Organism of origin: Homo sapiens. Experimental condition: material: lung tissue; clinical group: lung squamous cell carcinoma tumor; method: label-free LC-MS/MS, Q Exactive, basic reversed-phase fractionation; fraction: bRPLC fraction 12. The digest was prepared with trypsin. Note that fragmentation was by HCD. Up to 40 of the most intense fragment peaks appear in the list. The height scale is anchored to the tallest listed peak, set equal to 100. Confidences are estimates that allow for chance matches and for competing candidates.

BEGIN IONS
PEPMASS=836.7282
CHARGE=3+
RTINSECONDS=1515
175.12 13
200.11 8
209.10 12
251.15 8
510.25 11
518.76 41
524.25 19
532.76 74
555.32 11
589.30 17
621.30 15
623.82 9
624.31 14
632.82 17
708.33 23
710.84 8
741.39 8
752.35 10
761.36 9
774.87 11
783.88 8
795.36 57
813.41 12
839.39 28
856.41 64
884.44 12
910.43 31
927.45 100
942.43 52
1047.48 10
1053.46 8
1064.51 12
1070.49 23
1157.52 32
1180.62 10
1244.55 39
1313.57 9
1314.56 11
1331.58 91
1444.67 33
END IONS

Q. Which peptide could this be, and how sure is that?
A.
1. [+43.0058]-RLLEGEDAHLSSSQFSSGSQSSR (confidence 0.99)

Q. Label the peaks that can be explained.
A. 175.12 (y1); 200.11 (b1); 209.10 (internal AH); 251.15 (internal HL); 524.25 (b9-NH3^2+); 532.76 (b9^2+); 555.32 (b4); 589.30 (b10^2+); 621.30 (y6); 623.82 (b11-H2O^2+); 624.31 (b11-NH3^2+); 632.82 (b11^2+); 708.33 (y7); 710.84 (b13-H2O^2+); 741.39 (b6); 774.87 (b14-H2O^2+); 783.88 (b14^2+); 795.36 (y8); 839.39 (b7-NH3); 856.41 (b7); 910.43 (b8-NH3); 927.45 (b8); 942.43 (y9); 1047.48 (b9-NH3); 1053.46 (y10-NH3); 1064.51 (b9); 1070.49 (y10); 1157.52 (y11); 1244.55 (y12); 1313.57 (y13-H2O); 1314.56 (y13-NH3); 1331.58 (y13); 1444.67 (y14)

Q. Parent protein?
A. Keratin, type I cytoskeletal 14 (KRT14, P02533), residues 417 to 439.

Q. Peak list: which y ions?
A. y1, y6, y7, y8, y9, y10, y11, y12, y13 and y14.